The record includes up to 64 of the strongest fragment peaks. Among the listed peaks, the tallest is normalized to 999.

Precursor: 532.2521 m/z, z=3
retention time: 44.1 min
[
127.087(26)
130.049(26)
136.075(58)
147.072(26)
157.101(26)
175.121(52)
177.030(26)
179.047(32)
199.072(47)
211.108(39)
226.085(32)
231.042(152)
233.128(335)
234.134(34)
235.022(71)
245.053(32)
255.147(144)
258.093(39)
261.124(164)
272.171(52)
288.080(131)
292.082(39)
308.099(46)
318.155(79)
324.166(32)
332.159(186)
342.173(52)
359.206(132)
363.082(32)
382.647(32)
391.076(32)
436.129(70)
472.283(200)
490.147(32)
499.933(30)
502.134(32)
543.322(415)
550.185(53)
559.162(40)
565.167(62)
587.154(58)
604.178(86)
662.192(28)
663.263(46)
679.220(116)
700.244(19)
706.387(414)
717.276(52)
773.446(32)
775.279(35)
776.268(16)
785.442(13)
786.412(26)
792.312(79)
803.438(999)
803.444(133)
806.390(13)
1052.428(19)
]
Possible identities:
  C[Glutathione]GVNIPYAISPR (prob. 0.85)
Calculated monoisotopic mass: 1593.7279 Da
Precursor error: +4.1 ppm
Explained intensity: 42%
Bond coverage: 9 of 11
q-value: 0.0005
Annotated peaks: {"imm Y": 136.075, "y1+": 175.121, "y2-NH3+": 255.147, "y2+": 272.171, "int. PYA": 332.159, "y3-NH3+": 342.173, "y3+": 359.206, "y4+": 472.283, "y5+": 543.322, "b3+": 565.167, "b4-NH3+": 662.192, "b4+": 679.220, "y6+": 706.387, "b5-NH3+": 775.279, "y7-H2O+": 785.442, "y7-NH3+": 786.412, "b5+": 792.312, "y7+": 803.444, "b7+": 1052.428}

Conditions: Recorded for this sample: organism: Hordeum vulgare; strain: Golden Promise; material: embryo; extract: phosphopeptide enrichment (HAMMOC, titania). Proteins were subjected to digestion with trypsin. Mass spectrometer used: TripleTOF 5600.